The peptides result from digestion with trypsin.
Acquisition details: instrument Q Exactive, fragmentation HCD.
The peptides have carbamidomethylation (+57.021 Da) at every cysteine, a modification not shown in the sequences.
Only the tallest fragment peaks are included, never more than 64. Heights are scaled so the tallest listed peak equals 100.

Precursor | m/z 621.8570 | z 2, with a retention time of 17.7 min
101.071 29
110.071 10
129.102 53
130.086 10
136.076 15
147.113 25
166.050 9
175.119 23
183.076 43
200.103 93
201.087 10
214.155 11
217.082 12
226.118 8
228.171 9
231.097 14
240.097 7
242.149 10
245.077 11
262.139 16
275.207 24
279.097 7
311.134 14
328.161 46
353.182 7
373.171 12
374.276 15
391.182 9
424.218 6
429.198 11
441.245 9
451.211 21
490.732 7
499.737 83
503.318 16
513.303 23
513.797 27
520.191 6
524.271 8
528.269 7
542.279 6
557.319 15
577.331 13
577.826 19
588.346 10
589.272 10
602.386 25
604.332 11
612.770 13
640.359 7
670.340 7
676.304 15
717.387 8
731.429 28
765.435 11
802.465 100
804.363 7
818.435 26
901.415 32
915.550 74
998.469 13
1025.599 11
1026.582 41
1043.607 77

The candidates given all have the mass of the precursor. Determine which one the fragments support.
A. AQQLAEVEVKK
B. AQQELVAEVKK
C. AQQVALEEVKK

Answer: A
Match counts for b and y ions: 12 for A, 8 for B and 8 for C.

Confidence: very strong, 99%
Marked peaks: 802.465: y7+ | 200.103: b2+ | 1043.607: y9+ | 915.550: y8+ | 129.102: y1-H2O+ | 328.161: b3+ | 183.076: b2-NH3+ | 1026.582: y9-NH3+ | 101.071: imm. Q | 731.429: y6+ | 513.797: y9-NH3++ | 602.386: y5+ | 147.113: y1+ | 275.207: y2+ | 513.303: y9-H2O++ | 577.826: y10-NH3++ | 503.318: y4+ | 374.276: y3+ | 311.134: b3-NH3+ | 577.331: y10-H2O++ | 214.155: QL-CO internal | 1025.599: y9-H2O+ | 429.198: AEVE internal | 130.086: y1-NH3+ | 201.087: AE internal | 242.149: QL internal | 228.171: VK internal | 441.245: b4+ | 424.218: b4-NH3+